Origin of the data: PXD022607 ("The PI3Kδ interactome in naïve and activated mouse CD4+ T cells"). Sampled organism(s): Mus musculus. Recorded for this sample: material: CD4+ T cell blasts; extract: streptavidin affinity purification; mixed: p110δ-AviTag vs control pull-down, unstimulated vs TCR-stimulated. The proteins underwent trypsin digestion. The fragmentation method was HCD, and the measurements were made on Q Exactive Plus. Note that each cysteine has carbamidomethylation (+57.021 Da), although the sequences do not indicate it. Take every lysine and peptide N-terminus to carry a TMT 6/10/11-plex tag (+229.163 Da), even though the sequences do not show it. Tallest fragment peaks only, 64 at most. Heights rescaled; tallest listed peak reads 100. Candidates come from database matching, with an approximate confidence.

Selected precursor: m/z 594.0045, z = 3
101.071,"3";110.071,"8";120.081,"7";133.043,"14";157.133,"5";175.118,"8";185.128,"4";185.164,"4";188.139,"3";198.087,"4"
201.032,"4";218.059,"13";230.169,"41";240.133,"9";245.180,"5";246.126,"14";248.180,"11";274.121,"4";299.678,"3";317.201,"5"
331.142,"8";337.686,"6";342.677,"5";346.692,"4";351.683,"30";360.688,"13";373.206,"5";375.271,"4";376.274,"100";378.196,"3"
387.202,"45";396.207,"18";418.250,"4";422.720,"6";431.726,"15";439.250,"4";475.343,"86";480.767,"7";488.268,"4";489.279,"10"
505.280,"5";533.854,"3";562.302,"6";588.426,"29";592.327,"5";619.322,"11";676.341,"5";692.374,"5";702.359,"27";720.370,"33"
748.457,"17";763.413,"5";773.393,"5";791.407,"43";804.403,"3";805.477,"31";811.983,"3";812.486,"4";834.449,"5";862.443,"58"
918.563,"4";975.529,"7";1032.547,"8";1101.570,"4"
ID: STSGGTAALGCLVK - 99%
Modifications: only the fixed ones | Formula: C70[13C]8H136N18[15N]2O24S | Share of listed intensity explained: 68% | Backbone bonds with an ion: 13 of 13 | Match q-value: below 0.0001 | Protein: IgG3 (IGHG3, A0A4E9FT70) | Position in protein: 16-29 | Taxon: Mus musculus
Ion assignments:
- 376.274: y1
- 475.343: y2
- 862.443: b8
- 791.407: b7
- 230.169: intact tag
- 720.370: b6
- 805.477: y5
- 588.426: y3
- 702.359: b6-H2O
- 748.457: y4
- 133.043: imm. C(cam)
- 246.126: internal-CL-CO
- 218.059: internal-GC
- 619.322: b5
- 331.142: internal-LGC
- 1032.547: b10
- 975.529: b9
- 562.302: b4
- 834.449: a8
- 763.413: a7
- 505.280: b3
- 317.201: b1
- 773.393: b7-H2O
- 157.133: internal-AL-CO
- 692.374: a6
- 918.563: y6
- 185.128: internal-AL
- 418.250: b2
- 274.121: internal-CL